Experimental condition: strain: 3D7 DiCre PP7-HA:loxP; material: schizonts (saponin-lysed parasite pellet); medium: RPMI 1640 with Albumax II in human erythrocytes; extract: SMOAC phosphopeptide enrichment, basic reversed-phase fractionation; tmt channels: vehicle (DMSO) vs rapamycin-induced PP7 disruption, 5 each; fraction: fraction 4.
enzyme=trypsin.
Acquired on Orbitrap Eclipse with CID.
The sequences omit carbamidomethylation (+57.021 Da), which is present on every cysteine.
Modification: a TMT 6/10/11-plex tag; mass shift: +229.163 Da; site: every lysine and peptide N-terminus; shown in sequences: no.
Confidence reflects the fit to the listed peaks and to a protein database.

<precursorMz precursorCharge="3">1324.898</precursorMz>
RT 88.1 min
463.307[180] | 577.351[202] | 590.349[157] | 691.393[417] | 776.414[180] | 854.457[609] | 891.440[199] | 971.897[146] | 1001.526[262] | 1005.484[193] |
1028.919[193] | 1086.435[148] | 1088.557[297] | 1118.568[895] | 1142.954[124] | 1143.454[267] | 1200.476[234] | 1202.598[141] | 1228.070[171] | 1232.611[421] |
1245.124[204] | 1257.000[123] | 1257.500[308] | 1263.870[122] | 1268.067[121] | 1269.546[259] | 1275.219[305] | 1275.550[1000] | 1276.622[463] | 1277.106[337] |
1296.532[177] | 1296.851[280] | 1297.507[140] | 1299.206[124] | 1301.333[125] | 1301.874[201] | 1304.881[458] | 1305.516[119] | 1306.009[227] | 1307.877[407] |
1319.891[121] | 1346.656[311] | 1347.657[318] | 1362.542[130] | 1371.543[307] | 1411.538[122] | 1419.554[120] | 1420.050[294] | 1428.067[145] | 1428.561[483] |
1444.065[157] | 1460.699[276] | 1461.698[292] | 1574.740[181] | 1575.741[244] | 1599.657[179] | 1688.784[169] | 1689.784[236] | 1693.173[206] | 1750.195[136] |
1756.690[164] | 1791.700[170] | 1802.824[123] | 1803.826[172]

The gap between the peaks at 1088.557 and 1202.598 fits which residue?
A difference of 114.041 is observed; it matches asparagine (N), residue mass 114.043.

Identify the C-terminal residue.
Lysine, written K.

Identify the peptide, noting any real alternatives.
{"FVNGEDNINNNNNNDNNNDS[Phospho]DNNSFYNNSK": "99%"}

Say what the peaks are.
463.307 = y2 | 577.351 = y3 | 590.349 = b3 | 691.393 = y4 | 776.414 = b5 | 854.457 = y5 | 891.440 = b6 | 1001.526 = y6 | 1005.484 = b7 | 1088.557 = y7 | 1118.568 = b8 | 1142.954 = y17 2+ | 1143.454 = y17 2+ 13C | 1202.598 = y8 | 1232.611 = b9 | 1257.000 = y19 2+ | 1257.500 = y19 2+ 13C | 1346.656 = b10 | 1347.657 = b10 13C | 1419.554 = y22-NH3 2+ | 1420.050 = y22-NH3 2+ 13C | 1428.067 = y22 2+ | 1428.561 = y22 2+ 13C | 1460.699 = b11 | 1461.698 = b11 13C | 1574.740 = b12 | 1575.741 = b12 13C | 1688.784 = b13 | 1689.784 = b13 13C | 1802.824 = b14 | 1803.826 = b14 13C

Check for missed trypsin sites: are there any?
Count: 0.